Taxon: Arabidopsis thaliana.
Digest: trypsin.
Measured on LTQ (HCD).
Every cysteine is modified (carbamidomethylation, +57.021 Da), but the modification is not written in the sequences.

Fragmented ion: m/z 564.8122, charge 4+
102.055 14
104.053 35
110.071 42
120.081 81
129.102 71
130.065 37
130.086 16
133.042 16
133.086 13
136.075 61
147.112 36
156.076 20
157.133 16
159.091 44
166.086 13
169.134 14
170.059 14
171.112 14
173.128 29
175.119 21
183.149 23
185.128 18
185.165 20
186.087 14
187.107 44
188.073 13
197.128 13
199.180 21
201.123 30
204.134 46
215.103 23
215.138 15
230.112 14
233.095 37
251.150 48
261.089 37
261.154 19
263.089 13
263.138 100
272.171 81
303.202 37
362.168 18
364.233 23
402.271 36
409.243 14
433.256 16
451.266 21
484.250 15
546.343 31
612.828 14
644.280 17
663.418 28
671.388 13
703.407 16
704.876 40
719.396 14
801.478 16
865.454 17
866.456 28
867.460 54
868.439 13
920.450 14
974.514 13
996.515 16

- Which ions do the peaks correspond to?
  102.055,imm. E
110.071,imm. H
129.102,y1-H2O
130.086,y1-NH3
147.112,y1
187.107,y2-NH3
204.134,y2
251.150,b2
303.202,y3
364.233,b3
402.271,y4
433.256,b4-H2O
451.266,b4
546.343,b5-H2O
612.828,y12²⁺
663.418,b6
704.876,y14²⁺
974.514,y10

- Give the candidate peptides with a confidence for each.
  IHLSLVANPSHLEAADSVVVGK
Confidence: secure, 99%
Alternatives: none

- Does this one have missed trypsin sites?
  No missed sites.

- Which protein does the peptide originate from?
  2-oxoglutarate dehydrogenase, mitochondrial (At3g55410, F4IWV2), residues 354 to 375 (not unique: other genes encoding it, 2).